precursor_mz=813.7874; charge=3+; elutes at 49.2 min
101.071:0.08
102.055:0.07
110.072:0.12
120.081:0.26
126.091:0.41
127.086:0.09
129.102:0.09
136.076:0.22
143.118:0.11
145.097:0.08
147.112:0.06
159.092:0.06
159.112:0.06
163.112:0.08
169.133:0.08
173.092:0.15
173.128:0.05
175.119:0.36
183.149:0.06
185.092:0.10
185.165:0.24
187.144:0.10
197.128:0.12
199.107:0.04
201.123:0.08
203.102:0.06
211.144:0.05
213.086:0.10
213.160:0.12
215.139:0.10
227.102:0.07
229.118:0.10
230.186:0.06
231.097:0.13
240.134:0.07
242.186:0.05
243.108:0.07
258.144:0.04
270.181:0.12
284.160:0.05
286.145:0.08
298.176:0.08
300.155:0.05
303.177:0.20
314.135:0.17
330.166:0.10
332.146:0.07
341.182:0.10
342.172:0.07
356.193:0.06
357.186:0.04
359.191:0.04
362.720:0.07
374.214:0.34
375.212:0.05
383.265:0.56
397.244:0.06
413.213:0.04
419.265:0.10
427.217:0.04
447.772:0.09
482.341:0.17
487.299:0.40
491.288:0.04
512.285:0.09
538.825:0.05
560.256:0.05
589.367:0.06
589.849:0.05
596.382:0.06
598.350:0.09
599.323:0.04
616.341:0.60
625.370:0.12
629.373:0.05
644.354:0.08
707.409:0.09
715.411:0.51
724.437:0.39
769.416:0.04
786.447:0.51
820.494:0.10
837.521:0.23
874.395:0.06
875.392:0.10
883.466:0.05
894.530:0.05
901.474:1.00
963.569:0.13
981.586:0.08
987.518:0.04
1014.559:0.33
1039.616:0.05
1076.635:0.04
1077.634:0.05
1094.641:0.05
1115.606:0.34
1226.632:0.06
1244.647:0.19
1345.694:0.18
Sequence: LVK[Acetyl]VNQIGSLTETLDAVELAQR (confidence 99%)
Modified residues: acetylation on K3
Cleavages seen: 19 of 21
Protein match: Enolase 1 (eno1, Q9F2Q3)
Residues: 333-354
Organism: Streptomyces coelicolor
Precursor neutral mass: 2438.340 Da
Cleavage: one end was not made by the enzyme
Residues whose order the peaks leave open: L1-V2, V4-N5
What each peak is: 101.071 -> imm. Q; 102.055 -> imm. E; 126.091 -> imm. K(ac)-NH3; 143.118 -> imm. K(ac); 173.128 -> int. SL-CO; 175.119 -> y_1; 185.165 -> a_2; 187.144 -> int. LT-CO; 197.128 -> int. LT-H2O; 201.123 -> int. SL; 203.102 -> int. TE-CO; 213.086 -> int. TE-H2O; 213.160 -> b_2; 215.139 -> int. LT; 229.118 -> int. LD; 231.097 -> int. TE; 240.134 -> int. IGS-H2O; 242.186 -> int. VK[Acetyl]-CO; 243.108 -> int. NQ; 258.144 -> int. IGS; 270.181 -> int. VK[Acetyl]; 300.155 -> int. LDA; 303.177 -> y_2; 314.135 -> int. TET-H2O; 330.166 -> int. TLD; 332.146 -> int. TET; 356.193 -> int. NQI; 357.186 -> y_3-NH3; 359.191 -> int. GSLT; 362.720 -> b_6^2; 374.214 -> y_3; 383.265 -> b_3; 413.213 -> int. NQIG; 419.265 -> b_7^2; 447.772 -> b_8^2; 487.299 -> y_4; 491.288 -> b_9^2; 512.285 -> int. K[Acetyl]VNQ; 538.825 -> b_10-H2O^2; 596.382 -> b_5; 598.350 -> b_11^2; 616.341 -> y_5; 707.409 -> b_6-NH3; 715.411 -> y_6; 724.437 -> b_6; 769.416 -> y_7-NH3; 786.447 -> y_7; 820.494 -> b_7-NH3; 837.521 -> b_7; 883.466 -> y_8-H2O; 901.474 -> y_8; 963.569 -> b_9-H2O; 1014.559 -> y_9; 1077.634 -> b_10-NH3; 1115.606 -> y_10; 1226.632 -> y_11-H2O; 1244.647 -> y_11; 1345.694 -> y_12

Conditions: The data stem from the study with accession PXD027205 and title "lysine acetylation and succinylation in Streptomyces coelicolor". The sample is from Streptomyces coelicolor. Experimental condition: strain: M145; material: mycelium cells; medium: TSB with 50 mM glucose; time: log phase, 2 days. Cleaved with trypsin. Data were collected with HCD fragmentation on Q Exactive HF-X.